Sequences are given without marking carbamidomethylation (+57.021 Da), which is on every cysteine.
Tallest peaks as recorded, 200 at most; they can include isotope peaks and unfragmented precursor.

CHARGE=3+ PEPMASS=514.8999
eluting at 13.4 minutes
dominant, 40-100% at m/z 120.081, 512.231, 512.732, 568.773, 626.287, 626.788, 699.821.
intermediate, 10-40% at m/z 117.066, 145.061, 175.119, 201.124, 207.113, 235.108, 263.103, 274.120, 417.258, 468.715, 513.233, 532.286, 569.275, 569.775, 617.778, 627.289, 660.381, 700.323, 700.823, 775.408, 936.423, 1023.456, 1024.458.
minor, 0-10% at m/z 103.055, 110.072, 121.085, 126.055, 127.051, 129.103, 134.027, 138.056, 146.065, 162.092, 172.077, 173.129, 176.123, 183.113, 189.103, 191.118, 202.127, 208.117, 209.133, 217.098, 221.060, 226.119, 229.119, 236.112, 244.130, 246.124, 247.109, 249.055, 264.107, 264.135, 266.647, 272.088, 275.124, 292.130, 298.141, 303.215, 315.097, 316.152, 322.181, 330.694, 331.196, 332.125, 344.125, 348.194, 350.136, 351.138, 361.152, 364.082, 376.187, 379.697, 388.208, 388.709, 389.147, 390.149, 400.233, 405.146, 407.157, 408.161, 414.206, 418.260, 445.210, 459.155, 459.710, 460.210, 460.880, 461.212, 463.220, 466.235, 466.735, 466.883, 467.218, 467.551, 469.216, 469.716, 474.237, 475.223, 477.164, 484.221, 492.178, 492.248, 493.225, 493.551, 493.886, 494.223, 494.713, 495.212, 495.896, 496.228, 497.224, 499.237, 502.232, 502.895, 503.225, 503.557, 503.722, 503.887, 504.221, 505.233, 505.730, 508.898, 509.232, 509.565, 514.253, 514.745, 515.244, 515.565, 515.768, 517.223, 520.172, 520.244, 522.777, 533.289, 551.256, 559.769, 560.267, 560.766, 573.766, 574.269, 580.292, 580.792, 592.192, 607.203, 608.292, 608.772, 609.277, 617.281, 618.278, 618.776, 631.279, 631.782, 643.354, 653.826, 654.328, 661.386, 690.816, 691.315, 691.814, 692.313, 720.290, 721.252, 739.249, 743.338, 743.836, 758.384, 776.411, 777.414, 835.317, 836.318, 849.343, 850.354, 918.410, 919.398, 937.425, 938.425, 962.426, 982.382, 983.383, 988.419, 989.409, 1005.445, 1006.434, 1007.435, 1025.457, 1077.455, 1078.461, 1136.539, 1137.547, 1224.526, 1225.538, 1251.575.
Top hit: none found

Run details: Source species: Homo sapiens. Proteins were proteolysed with trypsin. Measurements were performed with Orbitrap Fusion Lumos as the instrument.